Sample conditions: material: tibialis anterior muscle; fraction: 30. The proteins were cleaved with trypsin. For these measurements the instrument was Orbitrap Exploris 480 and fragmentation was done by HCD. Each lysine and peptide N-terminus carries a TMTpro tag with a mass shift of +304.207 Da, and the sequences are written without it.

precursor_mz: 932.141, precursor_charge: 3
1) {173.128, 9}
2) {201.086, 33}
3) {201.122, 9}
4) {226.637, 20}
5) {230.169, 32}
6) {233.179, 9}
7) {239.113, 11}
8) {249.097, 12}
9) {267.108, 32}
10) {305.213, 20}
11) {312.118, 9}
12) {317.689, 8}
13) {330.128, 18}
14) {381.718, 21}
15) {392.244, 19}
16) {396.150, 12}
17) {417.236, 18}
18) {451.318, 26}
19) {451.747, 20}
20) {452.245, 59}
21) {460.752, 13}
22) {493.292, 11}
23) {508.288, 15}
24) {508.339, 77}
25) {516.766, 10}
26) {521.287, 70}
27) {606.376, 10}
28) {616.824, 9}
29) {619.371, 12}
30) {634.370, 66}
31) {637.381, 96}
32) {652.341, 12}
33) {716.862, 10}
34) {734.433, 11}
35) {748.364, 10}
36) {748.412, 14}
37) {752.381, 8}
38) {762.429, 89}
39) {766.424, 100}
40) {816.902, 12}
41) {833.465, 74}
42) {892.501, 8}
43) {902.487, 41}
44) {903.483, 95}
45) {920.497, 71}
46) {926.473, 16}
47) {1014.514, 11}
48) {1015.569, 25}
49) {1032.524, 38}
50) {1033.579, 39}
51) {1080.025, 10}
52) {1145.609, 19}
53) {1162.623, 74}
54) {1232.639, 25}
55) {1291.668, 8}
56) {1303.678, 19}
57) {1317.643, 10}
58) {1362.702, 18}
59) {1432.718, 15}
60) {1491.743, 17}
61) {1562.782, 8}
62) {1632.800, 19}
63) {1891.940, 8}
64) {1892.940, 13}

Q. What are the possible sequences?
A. SELQASLEEAEASLEHEEGK - secure

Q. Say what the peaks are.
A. 451.32 = y1, 508.34 = y2, 637.38 = y3, 766.42 = y4, 903.48 = y5, 452.25 = y5++, 1032.52 = y6, 516.77 = y6++, 1145.61 = y7, 1232.64 = y8, 616.82 = y8++, 1303.68 = y9, 652.34 = y9++, 1432.72 = y10, 716.86 = y10++, 752.38 = y11++, 1632.80 = y12, 816.90 = y12++, 392.24 = b1, 521.29 = b2, 634.37 = b3, 762.43 = b4, 833.47 = b5, 920.50 = b6, 1033.58 = b7, 1162.62 = b8, 1291.67 = b9, 1362.70 = b10, 1491.74 = b11, 1562.78 = b12, 1891.94 = b15, 619.37 = y3-H2O, 748.41 = y4-H2O, 1014.51 = y6-H2O, 902.49 = b6-H2O, 1015.57 = b7-H2O, 493.29 = a2, 606.38 = a3, 734.43 = a4, 892.50 = a6, 926.47 = p-NH3+++, 173.13 = internal-SL-CO, 201.09 = internal-EA, 201.12 = internal-SL, 239.11 = internal-EH-CO, 249.10 = internal-EH-H2O, 267.11 = internal-EH, 312.12 = internal-EEA-H2O, 330.13 = internal-EEA, 396.15 = internal-EHE, 305.21 = cleaved tag, 1892.94 = b15 isotope

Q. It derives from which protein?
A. Myosin-4 (Myh4, Q5SX39), residues 1542 to 1561.